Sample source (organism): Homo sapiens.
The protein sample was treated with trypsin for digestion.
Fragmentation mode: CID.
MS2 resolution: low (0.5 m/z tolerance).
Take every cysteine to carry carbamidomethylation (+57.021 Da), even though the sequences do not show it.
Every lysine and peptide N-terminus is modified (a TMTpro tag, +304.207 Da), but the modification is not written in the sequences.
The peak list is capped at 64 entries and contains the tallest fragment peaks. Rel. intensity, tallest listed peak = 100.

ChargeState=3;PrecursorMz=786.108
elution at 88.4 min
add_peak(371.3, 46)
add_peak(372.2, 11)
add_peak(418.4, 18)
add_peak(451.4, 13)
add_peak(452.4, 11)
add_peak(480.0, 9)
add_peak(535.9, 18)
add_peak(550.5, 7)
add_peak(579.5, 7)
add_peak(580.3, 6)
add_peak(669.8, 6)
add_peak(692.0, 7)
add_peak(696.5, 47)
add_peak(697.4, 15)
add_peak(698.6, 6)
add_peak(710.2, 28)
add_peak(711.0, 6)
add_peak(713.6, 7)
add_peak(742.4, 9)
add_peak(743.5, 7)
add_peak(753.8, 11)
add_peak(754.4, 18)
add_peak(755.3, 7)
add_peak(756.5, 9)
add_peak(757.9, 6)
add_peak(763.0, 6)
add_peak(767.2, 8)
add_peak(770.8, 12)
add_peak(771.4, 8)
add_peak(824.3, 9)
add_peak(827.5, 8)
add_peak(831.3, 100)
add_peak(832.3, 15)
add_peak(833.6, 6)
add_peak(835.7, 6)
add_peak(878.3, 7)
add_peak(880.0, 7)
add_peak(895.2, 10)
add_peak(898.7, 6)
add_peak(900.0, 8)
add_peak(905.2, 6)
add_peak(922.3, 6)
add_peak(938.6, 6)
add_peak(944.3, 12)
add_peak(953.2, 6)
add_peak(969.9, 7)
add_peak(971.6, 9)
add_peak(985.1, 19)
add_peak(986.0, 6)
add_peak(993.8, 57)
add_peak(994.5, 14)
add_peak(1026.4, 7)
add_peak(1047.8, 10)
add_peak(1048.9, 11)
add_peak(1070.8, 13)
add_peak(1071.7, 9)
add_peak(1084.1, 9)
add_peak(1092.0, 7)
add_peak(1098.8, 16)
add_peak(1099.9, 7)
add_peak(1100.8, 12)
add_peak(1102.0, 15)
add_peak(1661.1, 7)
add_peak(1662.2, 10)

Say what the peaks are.
371.3 y3, 372.2 y3 13C, 418.4 b1, 535.9 b7 2+, 696.5 y6, 697.4 y6 13C, 710.2 b10 2+, 756.5 b4, 767.2 b11 2+, 831.3 b12 2+, 938.6 y8, 944.3 b14 2+, 971.6 b6, 993.8 b15 2+, 1070.8 b7, 1071.7 b7 13C, 1661.1 b12

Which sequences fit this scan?
  LPLQSQVGQYNQPEVPVR (very strong)

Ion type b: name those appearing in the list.
b1, b4, b6, b7, b10, b11, b12, b14 and b15.

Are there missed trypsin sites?
Missed cleavages: none.

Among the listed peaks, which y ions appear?
y3, y6 and y8.